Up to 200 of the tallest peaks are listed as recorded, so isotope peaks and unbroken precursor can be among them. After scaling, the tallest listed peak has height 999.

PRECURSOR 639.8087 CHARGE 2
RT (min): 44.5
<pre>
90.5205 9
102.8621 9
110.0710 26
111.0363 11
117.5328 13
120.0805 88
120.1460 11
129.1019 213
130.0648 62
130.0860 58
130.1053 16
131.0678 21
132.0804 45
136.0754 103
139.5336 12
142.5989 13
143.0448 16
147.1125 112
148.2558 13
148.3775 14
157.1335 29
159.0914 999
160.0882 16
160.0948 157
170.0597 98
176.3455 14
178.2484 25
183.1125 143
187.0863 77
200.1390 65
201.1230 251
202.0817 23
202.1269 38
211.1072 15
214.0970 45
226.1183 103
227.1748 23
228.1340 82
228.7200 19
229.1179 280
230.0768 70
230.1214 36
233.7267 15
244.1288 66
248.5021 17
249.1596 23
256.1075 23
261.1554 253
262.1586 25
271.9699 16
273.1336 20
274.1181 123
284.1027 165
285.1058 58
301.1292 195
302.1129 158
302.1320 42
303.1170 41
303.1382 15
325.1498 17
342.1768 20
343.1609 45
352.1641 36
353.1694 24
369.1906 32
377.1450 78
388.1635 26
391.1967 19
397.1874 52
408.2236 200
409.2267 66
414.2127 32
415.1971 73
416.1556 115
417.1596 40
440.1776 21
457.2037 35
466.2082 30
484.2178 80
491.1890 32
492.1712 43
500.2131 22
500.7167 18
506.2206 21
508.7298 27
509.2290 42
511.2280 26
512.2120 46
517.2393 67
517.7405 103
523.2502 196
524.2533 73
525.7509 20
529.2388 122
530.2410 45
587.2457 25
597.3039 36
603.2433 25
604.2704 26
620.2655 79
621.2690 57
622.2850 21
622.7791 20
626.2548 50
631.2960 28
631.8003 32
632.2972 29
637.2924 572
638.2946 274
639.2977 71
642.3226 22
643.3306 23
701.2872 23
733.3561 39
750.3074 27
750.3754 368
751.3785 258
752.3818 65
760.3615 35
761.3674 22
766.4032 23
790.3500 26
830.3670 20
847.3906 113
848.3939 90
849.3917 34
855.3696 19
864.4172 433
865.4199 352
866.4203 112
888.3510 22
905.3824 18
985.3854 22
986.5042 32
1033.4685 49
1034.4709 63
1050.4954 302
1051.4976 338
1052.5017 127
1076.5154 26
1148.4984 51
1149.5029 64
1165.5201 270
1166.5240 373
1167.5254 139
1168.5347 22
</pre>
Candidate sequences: {"IDWNINDFNK": "firm, 99%"}
Modifications: none; Precursor mass error: -0.9 ppm; Share of listed intensity explained: 80%; Bonds covered: 9 of 9; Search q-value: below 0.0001; Order not fixed by the main ion series: none
Peak identities: 147.1125 (y1), 261.1554 (y2), 408.2236 (y3), 523.2502 (y4), 637.2924 (y5), 750.3754 (y6), 864.4172 (y7), 1050.4954 (y8), 525.7509 (y8^2), 1165.5201 (y9), 229.1179 (b2), 415.1971 (b3), 529.2388 (b4), 642.3226 (b5), 129.1019 (y1-18), 130.0860 (y1-17), 244.1288 (y2-17), 391.1967 (y3-17), 506.2206 (y4-17), 620.2655 (y5-17), 733.3561 (y6-17), 847.3906 (y7-17), 1033.4685 (y8-17), 517.2393 (y8-17^2), 1148.4984 (y9-17), 211.1072 (b2-18), 397.1874 (b3-18), 511.2280 (b4-18), 512.2120 (b4-17), 201.1230 (a2), 631.2960 (parent-17^2), 200.1390 (internal-NI-28), 202.0817 (internal-ND-28), 228.1340 (internal-NI), 230.0768 (internal-ND), 273.1336 (internal-WN-28), 274.1181 (internal-DW-28), 301.1292 (internal-WN), 302.1129 (internal-DW), 342.1768 (internal-NIN), 343.1609 (internal-IND), 377.1450 (internal-NDF), 414.2127 (internal-WNI), 416.1556 (internal-DWN), 457.2037 (internal-NIND), 491.1890 (internal-NDFN), 120.0805 (imm. F), 159.0914 (imm. W), 130.1053 (y1-18 isotope), 160.0948 (imm. W isotope), 202.1269 (a2 isotope), 230.1214 (b2 isotope), 262.1586 (y2 isotope), 302.1320 (internal-WN isotope), 303.1170 (internal-DW isotope), 303.1382 (internal-WN 2nd isotope), 409.2267 (y3 isotope), 417.1596 (internal-DWN isotope), 524.2533 (y4 isotope), 530.2410 (b4 isotope), 621.2690 (y5-17 isotope), 631.8003 (parent-17^2 isotope), 632.2972 (parent-17^2 2nd isotope), 638.2946 (y5 isotope), 639.2977 (y5 2nd isotope), 751.3785 (y6 isotope), 752.3818 (y6 2nd isotope), 848.3939 (y7-17 isotope), 849.3917 (y7-17 2nd isotope), 865.4199 (y7 isotope), 866.4203 (y7 2nd isotope), 1034.4709 (y8-17 isotope), 1051.4976 (y8 isotope), 1052.5017 (y8 2nd isotope), 1149.5029 (y9-17 isotope), 1166.5240 (y9 isotope), 1167.5254 (y9 2nd isotope), 1168.5347 (y9 3rd isotope)

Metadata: Material from Prevotella intermedia ATCC 25611 = DSM 20706 was analysed. Sample details: strain: ATCC 25611. Digested with trypsin. Acquisition instrument: Orbitrap Fusion Lumos.